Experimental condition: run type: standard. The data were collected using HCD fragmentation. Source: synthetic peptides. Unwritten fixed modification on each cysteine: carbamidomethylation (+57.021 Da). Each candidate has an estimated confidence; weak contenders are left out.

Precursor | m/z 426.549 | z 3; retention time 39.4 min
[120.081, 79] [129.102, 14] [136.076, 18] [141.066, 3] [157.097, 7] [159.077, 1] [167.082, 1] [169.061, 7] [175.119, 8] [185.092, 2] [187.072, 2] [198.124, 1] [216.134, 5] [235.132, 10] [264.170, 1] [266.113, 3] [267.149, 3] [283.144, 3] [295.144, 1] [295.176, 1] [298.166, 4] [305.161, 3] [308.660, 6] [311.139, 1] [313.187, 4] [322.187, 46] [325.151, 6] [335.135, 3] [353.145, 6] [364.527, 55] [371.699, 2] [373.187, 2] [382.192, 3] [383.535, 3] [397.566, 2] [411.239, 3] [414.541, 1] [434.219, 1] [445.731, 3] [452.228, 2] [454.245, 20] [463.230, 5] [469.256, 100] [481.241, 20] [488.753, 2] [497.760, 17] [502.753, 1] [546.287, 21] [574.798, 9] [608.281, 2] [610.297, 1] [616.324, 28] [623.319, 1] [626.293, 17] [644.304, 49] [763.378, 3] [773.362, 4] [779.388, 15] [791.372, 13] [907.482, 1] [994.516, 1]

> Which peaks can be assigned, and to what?
175.119 y1+, 322.187 y2+, 469.256 y3+, 235.132 y3++, 616.324 y4+, 779.388 y5+, 907.482 y6+, 454.245 y6++, 994.516 y7+, 497.760 y7++, 546.287 y8++, 364.527 y8+++, 574.798 y9++, 383.535 y9+++, 187.072 b2+, 305.161 y2-NH3+, 452.228 y3-NH3+, 445.731 y6-NH3++, 488.753 y7-H2O++, 169.061 b2-H2O+, 266.113 b3-H2O+, 353.145 b4-H2O+, 481.241 b5-H2O+, 644.304 b6-H2O+, 791.372 b7-H2O+, 159.077 a2+, 157.097 internal PS-CO, 167.082 internal PS-H2O, 185.092 internal PS, 198.124 internal SK-H2O, 216.134 internal SK, 267.149 internal FF-CO, 283.144 internal YF-CO, 295.144 internal FF, 295.176 internal PSK-H2O, 311.139 internal YF, 313.187 internal PSK, 623.319 internal PSKYF, 120.081 imm. F, 136.076 imm. Y

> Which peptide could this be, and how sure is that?
EGPSKYFFFR [almost certain, 99%]